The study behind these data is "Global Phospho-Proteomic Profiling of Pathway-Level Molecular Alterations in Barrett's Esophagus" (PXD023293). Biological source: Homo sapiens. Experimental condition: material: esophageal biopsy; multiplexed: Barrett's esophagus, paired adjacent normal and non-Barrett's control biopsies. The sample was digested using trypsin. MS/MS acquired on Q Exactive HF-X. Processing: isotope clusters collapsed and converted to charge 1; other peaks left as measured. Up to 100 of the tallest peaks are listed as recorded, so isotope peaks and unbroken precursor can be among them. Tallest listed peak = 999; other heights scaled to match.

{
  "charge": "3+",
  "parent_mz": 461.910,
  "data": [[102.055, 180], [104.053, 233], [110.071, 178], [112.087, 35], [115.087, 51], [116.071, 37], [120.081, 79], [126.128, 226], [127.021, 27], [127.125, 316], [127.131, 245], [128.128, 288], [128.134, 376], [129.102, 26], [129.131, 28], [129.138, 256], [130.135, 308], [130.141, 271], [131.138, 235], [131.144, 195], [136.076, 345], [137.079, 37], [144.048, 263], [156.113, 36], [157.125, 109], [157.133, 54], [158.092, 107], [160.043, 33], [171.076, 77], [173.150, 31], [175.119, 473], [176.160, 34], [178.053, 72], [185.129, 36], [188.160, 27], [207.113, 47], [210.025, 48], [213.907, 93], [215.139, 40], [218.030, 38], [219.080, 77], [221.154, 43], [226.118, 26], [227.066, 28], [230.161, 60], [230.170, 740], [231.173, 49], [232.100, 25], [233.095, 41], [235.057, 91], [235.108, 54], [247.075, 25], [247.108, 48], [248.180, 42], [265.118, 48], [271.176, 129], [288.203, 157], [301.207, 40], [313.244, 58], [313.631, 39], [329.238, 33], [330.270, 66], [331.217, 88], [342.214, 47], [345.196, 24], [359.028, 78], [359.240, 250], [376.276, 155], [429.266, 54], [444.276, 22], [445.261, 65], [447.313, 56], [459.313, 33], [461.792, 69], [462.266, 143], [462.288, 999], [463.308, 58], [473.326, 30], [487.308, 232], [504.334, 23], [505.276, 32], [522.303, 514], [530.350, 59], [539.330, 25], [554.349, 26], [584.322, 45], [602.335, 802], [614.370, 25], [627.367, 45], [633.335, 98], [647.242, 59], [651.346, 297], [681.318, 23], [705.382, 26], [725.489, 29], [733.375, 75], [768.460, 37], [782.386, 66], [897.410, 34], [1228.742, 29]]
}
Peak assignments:
- y1, 175.12
- y2, 288.20
- y3, 359.24
- y4, 522.30
- y5, 651.35
- y6, 782.39
- y7, 897.41
- b2, 487.31
- b3, 602.34
- b4, 733.38
- y1-NH3, 158.09
- y2-NH3, 271.18
- y3-NH3, 342.21
- y4-NH3, 505.28
- y5-H2O, 633.34
- b3-H2O, 584.32
- a1, 330.27
- a2, 459.31
- a4, 705.38
- AL-CO internal, 157.13
- AL internal, 185.13
- YA-CO internal, 207.11
- DM-CO internal, 219.08
- YA internal, 235.11
- DM internal, 247.08
- imm(E), 102.06
- imm(M), 104.05
- imm(R-NH3), 112.09
- imm(Y), 136.08
- tag ion, 230.17
- tag reporter, 126.13
- tag reporter, 127.13
- tag reporter, 127.13
- tag reporter, 128.13
- tag reporter, 128.13
- tag reporter, 129.13
- tag reporter, 129.14
- tag reporter, 130.14
- tag reporter, 130.14
- tag reporter, 131.14
- tag reporter, 131.14
- imm(Y) 13C, 137.08
- tag ion 13C, 231.17
Likeliest peptide: K[+229.1629]EDMEYALR [0.90]; [+229.1629]-KEDMEYALR [0.05]
The doubt is over which residue is modified.
Mods: a TMT 6/10/11-plex tag on K1
Elemental formula: C57[13C]4H99N14[15N]O19S
Calculated mass: 1382.7067 Da
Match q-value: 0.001
Precursor neutral mass: 1382.708 Da